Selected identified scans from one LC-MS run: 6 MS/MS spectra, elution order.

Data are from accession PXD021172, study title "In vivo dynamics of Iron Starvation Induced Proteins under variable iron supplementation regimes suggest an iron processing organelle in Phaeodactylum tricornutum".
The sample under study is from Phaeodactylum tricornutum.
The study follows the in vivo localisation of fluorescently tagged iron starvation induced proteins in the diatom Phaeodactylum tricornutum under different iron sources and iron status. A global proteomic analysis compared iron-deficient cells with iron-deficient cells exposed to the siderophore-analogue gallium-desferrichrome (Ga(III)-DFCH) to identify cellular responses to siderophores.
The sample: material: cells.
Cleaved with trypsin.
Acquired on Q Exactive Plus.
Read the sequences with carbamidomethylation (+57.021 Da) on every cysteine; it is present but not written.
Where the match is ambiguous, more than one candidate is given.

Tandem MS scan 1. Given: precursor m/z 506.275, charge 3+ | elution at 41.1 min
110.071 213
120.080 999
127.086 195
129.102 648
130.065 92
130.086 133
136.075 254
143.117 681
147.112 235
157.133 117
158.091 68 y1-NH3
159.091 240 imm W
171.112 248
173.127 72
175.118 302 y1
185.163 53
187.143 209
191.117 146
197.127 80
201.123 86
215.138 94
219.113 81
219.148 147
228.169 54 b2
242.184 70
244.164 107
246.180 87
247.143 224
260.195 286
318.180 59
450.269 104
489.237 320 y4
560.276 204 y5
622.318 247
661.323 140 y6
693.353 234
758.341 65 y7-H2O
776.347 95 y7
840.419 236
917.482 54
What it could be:
1) VKLTIWDTAGQER - secure

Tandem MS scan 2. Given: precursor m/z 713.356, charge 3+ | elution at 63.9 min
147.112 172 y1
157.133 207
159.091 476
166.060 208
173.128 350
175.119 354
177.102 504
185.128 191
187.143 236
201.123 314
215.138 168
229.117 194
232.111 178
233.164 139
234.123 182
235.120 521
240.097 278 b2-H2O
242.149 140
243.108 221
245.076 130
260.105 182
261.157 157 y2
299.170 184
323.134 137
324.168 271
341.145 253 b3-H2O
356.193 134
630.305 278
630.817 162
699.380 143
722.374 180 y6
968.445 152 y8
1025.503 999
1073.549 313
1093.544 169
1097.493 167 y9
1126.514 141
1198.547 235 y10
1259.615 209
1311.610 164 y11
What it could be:
1) EQTLNQLLTEMDGFKENK - probable

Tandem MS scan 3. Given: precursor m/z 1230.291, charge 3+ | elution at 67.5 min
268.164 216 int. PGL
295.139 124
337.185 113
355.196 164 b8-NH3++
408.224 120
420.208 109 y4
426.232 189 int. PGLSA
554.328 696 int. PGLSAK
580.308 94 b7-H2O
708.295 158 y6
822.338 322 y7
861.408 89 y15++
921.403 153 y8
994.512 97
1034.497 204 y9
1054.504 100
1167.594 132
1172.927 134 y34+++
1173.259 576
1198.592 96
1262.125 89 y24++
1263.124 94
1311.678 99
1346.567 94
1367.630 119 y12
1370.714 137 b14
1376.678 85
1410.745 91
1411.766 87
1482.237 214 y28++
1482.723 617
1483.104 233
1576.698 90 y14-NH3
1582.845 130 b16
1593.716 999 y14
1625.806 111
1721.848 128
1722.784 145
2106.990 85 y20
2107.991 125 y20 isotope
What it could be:
1) TAPGLSAKPDIDGFLVGGASLKPEFADIVNCQGDTK - probable

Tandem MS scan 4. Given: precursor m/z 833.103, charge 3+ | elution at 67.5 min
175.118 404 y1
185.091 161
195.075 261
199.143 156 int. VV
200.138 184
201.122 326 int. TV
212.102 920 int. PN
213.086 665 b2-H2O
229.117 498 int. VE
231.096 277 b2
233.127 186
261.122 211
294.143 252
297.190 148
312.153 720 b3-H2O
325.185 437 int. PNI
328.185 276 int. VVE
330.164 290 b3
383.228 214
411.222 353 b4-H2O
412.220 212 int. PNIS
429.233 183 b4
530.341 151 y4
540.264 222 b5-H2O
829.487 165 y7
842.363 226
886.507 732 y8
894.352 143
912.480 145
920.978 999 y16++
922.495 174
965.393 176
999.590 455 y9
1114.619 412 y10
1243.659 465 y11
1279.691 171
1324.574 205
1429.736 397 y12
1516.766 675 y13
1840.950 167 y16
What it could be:
1) ETVVEVPNISWEDIGGLEQVKR - secure

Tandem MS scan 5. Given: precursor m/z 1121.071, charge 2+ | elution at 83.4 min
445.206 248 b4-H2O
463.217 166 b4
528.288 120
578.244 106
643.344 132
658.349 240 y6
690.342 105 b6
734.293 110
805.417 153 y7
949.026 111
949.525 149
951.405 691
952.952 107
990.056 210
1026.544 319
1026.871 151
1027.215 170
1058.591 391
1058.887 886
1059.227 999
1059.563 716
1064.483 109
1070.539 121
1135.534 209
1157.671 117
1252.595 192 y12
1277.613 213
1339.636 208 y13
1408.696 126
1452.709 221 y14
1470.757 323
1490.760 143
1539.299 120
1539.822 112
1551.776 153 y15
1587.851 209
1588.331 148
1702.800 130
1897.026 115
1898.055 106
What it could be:
1) DLYANIVLSGGTTMFPGISER - probable

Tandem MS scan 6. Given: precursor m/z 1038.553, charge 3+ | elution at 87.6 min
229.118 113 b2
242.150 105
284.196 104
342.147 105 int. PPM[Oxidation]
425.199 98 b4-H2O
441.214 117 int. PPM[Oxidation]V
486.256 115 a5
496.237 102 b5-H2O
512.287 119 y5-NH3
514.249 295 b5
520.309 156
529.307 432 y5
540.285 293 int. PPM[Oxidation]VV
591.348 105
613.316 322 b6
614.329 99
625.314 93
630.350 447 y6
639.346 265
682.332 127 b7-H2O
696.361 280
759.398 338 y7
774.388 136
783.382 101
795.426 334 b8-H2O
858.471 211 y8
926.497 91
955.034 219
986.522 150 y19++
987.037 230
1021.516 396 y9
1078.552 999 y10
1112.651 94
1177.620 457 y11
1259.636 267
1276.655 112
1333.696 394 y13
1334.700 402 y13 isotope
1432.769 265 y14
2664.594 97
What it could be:
1) EVVDAVSIVETPPM[Oxidation]VVVGVVGYVETPSGLR - probable